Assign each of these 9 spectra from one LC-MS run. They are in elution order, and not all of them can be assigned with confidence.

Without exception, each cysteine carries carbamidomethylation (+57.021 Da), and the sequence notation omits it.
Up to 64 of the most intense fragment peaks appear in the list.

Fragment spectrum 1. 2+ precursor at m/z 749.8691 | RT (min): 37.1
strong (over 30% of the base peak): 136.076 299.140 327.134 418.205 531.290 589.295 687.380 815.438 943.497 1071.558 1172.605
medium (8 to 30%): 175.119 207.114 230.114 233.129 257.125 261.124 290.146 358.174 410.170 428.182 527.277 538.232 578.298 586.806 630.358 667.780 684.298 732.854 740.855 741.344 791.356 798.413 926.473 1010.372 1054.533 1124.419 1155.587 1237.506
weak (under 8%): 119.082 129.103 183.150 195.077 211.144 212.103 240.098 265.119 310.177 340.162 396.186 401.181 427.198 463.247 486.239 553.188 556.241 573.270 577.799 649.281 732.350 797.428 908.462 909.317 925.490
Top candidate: YYTQQQGVLQDR
ID confidence: firm, 99%
Molecular formula: C65H99N19O22
Precursor error: +1.6 ppm
Ions assigned: 136.076 immonium Y, 175.119 y1, 212.103 internal-TQ-H2O, 230.114 internal-TQ, 257.125 internal-QQ, 265.119 internal-YT, 290.146 y2, 299.140 a2, 327.134 b2, 340.162 internal-TQQ-H2O, 358.174 internal-TQQ, 401.181 y3-NH3, 410.170 b3-H2O, 418.205 y3, 428.182 b3, 463.247 y8-H2O 2+, 527.277 y9-H2O 2+, 531.290 y4, 538.232 b4-H2O, 556.241 b4, 577.799 y10-H2O 2+, 578.298 y10-NH3 2+, 586.806 y10 2+, 630.358 y5, 684.298 b5, 687.380 y6, 797.428 y7-H2O, 798.413 y7-NH3, 815.438 y7, 925.490 y8-H2O, 926.473 y8-NH3, 943.497 y8, 1054.533 y9-NH3, 1071.558 y9, 1155.587 y10-NH3, 1172.605 y10

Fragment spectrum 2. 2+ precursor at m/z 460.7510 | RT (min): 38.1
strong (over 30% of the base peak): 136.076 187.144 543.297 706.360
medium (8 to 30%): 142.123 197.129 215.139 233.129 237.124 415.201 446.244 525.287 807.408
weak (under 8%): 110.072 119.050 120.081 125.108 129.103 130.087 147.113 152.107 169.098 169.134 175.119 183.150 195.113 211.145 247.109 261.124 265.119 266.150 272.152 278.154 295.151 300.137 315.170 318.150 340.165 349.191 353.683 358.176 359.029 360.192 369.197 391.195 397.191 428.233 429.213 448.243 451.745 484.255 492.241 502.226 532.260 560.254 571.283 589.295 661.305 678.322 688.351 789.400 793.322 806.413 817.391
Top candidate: ITYPPAMK
ID confidence: firm, 99%
Molecular formula: C43H69N9O11S
Precursor error: +4.0 ppm
Ions assigned: 129.103 y1-H2O, 130.087 y1-NH3, 136.076 immonium Y, 147.113 y1, 169.098 internal-PA, 187.144 a2, 195.113 internal-PP, 197.129 b2-H2O, 215.139 b2, 237.124 internal-TY-CO, 247.109 internal-TY-H2O, 261.124 y2-NH3, 265.119 internal-TY, 266.150 internal-PPA, 272.152 y5 2+, 278.154 y2, 300.137 internal-PAM, 349.191 y3, 353.683 y6 2+, 358.176 internal-YPP, 360.192 b3-H2O, 397.191 internal-PPAM, 428.233 y4-H2O, 429.213 y4-NH3, 446.244 y4, 451.745 p-H2O 2+, 543.297 y5, 706.360 y6, 789.400 y7-H2O, 807.408 y7

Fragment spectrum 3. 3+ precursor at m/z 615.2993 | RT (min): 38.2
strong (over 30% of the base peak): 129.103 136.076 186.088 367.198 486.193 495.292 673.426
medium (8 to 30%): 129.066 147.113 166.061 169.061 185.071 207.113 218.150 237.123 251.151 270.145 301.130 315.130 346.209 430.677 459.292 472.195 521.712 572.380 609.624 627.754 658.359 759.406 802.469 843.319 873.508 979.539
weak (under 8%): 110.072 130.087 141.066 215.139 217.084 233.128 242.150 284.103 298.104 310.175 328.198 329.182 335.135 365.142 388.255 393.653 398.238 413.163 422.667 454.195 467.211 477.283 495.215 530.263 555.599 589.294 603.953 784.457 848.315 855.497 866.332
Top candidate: YHGHM(+15.99)SGGQAETLLQAK
ID confidence: firm, 99%
Molecular formula: C78H122N24O26S
Precursor error: +4.2 ppm
Ions assigned: 110.072 immonium H, 129.103 y1-H2O, 130.087 y1-NH3, 136.076 immonium Y, 147.113 y1, 186.088 internal-GQ, 215.139 internal-TL, 218.150 y2, 242.150 internal-LQ, 301.130 b2, 328.198 y3-H2O, 329.182 y3-NH3, 346.209 y3, 365.142 b6 2+, 393.653 b7 2+, 413.163 b8-H2O 2+, 459.292 y4, 486.193 b9 2+, 495.215 b4, 521.712 b10 2+, 572.380 y5, 609.624 p-NH3 3+, 627.754 b12-H2O 2+, 673.426 y6, 784.457 y7-H2O, 802.469 y7, 843.319 b8, 855.497 y8-H2O, 873.508 y8

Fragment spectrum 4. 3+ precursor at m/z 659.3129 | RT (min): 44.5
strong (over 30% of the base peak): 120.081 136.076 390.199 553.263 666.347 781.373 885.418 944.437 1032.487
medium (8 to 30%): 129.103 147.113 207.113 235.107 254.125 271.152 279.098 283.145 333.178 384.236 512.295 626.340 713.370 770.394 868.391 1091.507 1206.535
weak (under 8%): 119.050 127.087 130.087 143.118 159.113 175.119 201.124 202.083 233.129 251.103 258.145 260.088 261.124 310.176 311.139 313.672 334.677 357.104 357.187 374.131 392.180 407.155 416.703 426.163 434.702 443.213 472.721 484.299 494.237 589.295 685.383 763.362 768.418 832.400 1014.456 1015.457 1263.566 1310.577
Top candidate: IRIQ(+0.98)NSGDFYDLYGGEK
ID confidence: speculative, 30%
Other candidates: IRIQN(+0.98)SGDFYDLYGGEK (speculative, 30%); IRIQNSGDFYDLYGGEK picked at isotope +1 (speculative, 25%)
Ions assigned (top candidate): 120.081 immonium F, 127.087 b2-NH3 2+, 129.103 y1-H2O, 130.087 y1-NH3, 136.076 immonium Y, 147.113 y1, 202.083 internal-NS, 251.103 internal-YD-CO, 258.145 y2-H2O, 260.088 internal-SGD, 279.098 internal-YD, 283.145 internal-FY-CO, 311.139 internal-FY, 333.178 y3, 374.131 internal-NSGD, 390.199 y4, 392.180 internal-YDL, 407.155 internal-SGDF, 472.721 y8 2+, 553.263 y5, 666.347 y6, 763.362 y7-H2O, 781.373 y7, 944.437 y8, 1091.507 y9, 1206.535 y10, 1263.566 y11

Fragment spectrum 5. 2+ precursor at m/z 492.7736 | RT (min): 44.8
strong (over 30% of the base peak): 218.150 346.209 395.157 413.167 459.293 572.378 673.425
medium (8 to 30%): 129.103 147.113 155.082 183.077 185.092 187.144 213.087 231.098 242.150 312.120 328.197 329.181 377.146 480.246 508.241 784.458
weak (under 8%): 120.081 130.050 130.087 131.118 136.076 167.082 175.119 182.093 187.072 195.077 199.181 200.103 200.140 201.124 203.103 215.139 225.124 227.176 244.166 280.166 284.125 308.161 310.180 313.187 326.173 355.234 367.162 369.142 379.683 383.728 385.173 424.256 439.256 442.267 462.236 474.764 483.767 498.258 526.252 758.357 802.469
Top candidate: (-17.03)-QAETLLQAK
ID confidence: firm, 99%
Molecular formula: C43H73N11O15
Precursor error: +3.9 ppm
Ions assigned: 129.103 y1-H2O, 130.087 y1-NH3, 147.113 y1, 155.082 a2, 183.077 b2, 187.144 internal-TL-CO, 199.181 internal-LL-CO, 200.103 internal-QA, 200.140 y2-H2O, 201.124 y2-NH3, 203.103 internal-ET-CO, 213.087 internal-ET-H2O, 215.139 internal-TL, 218.150 y2, 227.176 internal-LL, 231.098 internal-ET, 242.150 internal-LQ, 284.125 a3, 312.120 b3, 313.187 internal-LQA, 328.197 y3-H2O, 329.181 y3-NH3, 346.209 y3, 355.234 internal-LLQ, 385.173 a4, 395.157 b4-H2O, 413.167 b4, 442.267 y4-NH3, 459.293 y4, 483.767 p-H2O 2+, 498.258 a5, 508.241 b5-H2O, 526.252 b5, 572.378 y5, 673.425 y6, 784.458 y7-H2O, 802.469 y7

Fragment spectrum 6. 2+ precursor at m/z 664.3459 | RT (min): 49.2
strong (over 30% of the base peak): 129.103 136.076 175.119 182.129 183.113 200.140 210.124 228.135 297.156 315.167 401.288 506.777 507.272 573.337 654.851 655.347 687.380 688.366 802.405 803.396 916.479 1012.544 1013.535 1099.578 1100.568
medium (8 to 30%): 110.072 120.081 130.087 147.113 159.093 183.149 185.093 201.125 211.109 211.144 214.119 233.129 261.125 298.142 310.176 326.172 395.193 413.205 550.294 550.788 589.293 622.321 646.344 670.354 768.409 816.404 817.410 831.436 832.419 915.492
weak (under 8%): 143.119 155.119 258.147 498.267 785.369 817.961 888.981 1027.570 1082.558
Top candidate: QVSPLDN(+0.98)GDLIR
ID confidence: firm, 99%
Molecular formula: C56H94N16O21
Precursor error: -0.5 ppm
Ions assigned: 175.119 y1, 183.149 internal-PL-CO, 185.093 internal-SP, 200.140 a2, 210.124 b2-H2O, 211.109 b2-NH3, 211.144 internal-PL, 228.135 b2, 297.156 b3-H2O, 298.142 b3-NH3, 315.167 b3, 326.172 internal-PLD, 395.193 b4-NH3, 401.288 y3, 413.205 internal-SPLD, 498.267 y9-H2O 2+, 507.272 y9 2+, 550.788 y10 2+, 573.337 y5, 622.321 b6-H2O, 655.347 p-H2O 2+, 670.354 y6-H2O, 688.366 y6, 803.396 y7, 916.479 y8, 1013.535 y9, 1082.558 y10-H2O, 1100.568 y10

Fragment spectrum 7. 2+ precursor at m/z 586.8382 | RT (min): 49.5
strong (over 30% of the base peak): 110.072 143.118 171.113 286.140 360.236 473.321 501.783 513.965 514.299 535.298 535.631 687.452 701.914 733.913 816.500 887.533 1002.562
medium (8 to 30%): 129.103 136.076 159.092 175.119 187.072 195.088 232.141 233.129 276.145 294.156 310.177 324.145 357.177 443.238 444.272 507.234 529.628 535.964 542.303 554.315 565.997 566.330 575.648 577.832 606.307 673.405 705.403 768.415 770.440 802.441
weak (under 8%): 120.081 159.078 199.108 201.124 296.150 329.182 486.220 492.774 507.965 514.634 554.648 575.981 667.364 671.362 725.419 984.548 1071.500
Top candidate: GLDAETLLKGR
ID confidence: firm, 99%
Molecular formula: C50H89N15O17
Precursor error: +4.9 ppm
Ions assigned: 143.118 a2, 159.078 internal-DA-CO, 171.113 b2, 175.119 y1, 187.072 internal-DA, 232.141 y2, 286.140 b3, 329.182 a4, 357.177 b4, 360.236 y3, 444.272 y8 2+, 473.321 y4, 486.220 b5, 492.774 y9-H2O 2+, 501.783 y9 2+, 577.832 p-H2O 2+, 687.452 y6, 816.500 y7, 887.533 y8, 984.548 y9-H2O, 1002.562 y9

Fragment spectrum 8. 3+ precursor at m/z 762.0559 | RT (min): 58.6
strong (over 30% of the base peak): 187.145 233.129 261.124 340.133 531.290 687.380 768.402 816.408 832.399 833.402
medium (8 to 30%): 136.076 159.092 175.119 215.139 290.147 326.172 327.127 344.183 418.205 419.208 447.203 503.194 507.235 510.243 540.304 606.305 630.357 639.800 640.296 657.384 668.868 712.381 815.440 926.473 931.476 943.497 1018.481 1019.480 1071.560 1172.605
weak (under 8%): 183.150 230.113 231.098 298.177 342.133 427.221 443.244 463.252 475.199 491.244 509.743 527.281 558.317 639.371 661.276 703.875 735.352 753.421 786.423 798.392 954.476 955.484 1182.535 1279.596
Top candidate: TLTELVEYYTQQQGVLQDR
ID confidence: firm, 99%
Molecular formula: C100H158N26O35
Precursor error: +3.3 ppm
Ions assigned: 136.076 immonium Y, 175.119 y1, 187.145 a2, 215.139 b2, 290.147 y2, 298.177 b3-H2O, 326.172 internal-LTE-H2O, 344.183 internal-LTE, 418.205 y3, 427.221 b4-H2O, 463.252 y8-H2O 2+, 527.281 y9-H2O 2+, 531.290 y4, 540.304 b5-H2O, 558.317 b5, 630.357 y5, 639.371 b6-H2O, 657.384 b6, 687.380 y6, 786.423 b7, 815.440 y7, 926.473 y8-NH3, 931.476 b8-H2O, 943.497 y8, 1071.560 y9, 1172.605 y10

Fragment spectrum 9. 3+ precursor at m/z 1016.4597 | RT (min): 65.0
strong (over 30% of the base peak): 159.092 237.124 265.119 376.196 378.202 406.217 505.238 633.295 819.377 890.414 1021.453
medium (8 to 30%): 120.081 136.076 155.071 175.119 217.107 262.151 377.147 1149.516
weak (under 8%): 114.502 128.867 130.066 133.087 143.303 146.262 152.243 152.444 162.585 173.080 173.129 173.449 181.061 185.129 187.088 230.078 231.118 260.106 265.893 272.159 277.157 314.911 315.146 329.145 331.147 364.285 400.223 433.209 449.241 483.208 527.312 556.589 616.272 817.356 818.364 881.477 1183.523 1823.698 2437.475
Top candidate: (+43.01)-YIASQGCLEATVNDFWQMAWQENSR
ID confidence: good, 90%
Molecular formula: C132H191N37O43S2
Precursor error: +7.7 ppm
Ions assigned: 120.081 immonium F, 136.076 immonium Y, 159.092 immonium W, 175.119 y1, 185.129 internal-IA, 230.078 internal-ND, 260.106 internal-QM, 262.151 y2, 272.159 internal-IAS, 315.146 internal-WQ, 329.145 internal-VND, 331.147 internal-GCL, 376.196 y3, 377.147 internal-NDF, 400.223 internal-IASQ, 505.238 y4, 616.272 y5-NH3, 633.295 y5, 819.377 y6, 890.414 y7, 1021.453 y8, 1149.516 y9

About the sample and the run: Taxonomy: Homo sapiens. The experiment used HCD for fragmentation.